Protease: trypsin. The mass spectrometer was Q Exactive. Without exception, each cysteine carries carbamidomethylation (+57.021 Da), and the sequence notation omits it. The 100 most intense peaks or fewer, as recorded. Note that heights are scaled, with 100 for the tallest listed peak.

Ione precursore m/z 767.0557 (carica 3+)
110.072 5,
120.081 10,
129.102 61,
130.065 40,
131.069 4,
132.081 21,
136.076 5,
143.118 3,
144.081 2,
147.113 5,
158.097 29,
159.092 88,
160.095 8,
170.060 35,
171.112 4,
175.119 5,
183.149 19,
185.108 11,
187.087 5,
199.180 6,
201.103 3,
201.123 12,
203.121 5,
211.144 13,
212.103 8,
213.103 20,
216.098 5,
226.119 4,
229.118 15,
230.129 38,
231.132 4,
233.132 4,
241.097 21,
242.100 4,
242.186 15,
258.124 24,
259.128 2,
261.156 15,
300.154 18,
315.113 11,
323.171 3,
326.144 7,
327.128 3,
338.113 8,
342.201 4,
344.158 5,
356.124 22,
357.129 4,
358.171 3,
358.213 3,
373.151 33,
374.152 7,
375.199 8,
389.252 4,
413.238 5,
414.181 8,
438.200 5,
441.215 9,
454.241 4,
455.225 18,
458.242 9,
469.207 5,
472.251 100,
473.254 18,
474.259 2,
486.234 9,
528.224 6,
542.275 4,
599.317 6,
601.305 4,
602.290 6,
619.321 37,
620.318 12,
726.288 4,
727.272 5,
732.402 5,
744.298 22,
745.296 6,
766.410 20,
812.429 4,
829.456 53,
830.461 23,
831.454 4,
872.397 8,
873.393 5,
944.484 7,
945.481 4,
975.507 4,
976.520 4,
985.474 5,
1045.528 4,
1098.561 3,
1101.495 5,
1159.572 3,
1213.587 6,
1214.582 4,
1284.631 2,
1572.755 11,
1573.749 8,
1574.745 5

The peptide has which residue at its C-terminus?
It is lysine (K).

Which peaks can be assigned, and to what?
147.113 y1 +K | 261.156 y2 +N | 375.199 y3 +N | 472.251 y4 +P | 619.321 y5 +F | 732.402 y6 +I | 829.456 y7 +P | 944.484 y8 +D | 1045.528 y9 +T | 1159.572 y10 +N | 1572.755 y14 | 258.124 b2 +WA | 373.151 b3 +D | 486.234 b4 +I | 599.317 b5 +L | 129.102 y1-H2O | 358.171 y3-NH3 | 454.241 y4-H2O | 455.225 y4-NH3 | 602.290 y5-NH3 | 812.429 y7-NH3 | 230.129 a2 | 458.242 a4 | 183.149 int(PI-CO) | 201.123 int(DI-CO) | 211.144 int(PI) | 212.103 int(PN) | 216.098 int(NT) | 229.118 int(DI) | 242.186 int(LK) | 300.154 int(ADI) | 315.113 int(PGC) | 326.144 int(PNN) | 342.201 int(DIL) | 358.213 int(PIF) | 374.152 int(CVN) | 413.238 int(ADIL) | 414.181 int(PGCV) | 528.224 int(PGCVN) | 120.081 immonium F | 159.092 immonium W | 160.095 immonium W isotope | 231.132 a2 isotope | 259.128 b2 isotope | 473.254 y4 isotope | 474.259 y4 2nd isotope | 830.461 y7 isotope | 945.481 y8 isotope | 1573.749 y14 isotope | 1574.745 y14 2nd isotope

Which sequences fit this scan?
WADILKPGCVNTDPIFPNNK
Confidence: confident, 99%
Also possible: none close

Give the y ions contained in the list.
y1, y2, y3, y4, y5, y6, y7, y8, y9, y10 and y14.

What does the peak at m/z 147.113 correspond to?
The ion at m/z 147.113 is y1, corresponding to the last residue (K), charge 1+.

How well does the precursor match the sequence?
Referenced to the computed m/z of 767.0562, the error is -0.6 ppm.

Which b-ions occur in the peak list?
b2, b3, b4 and b5.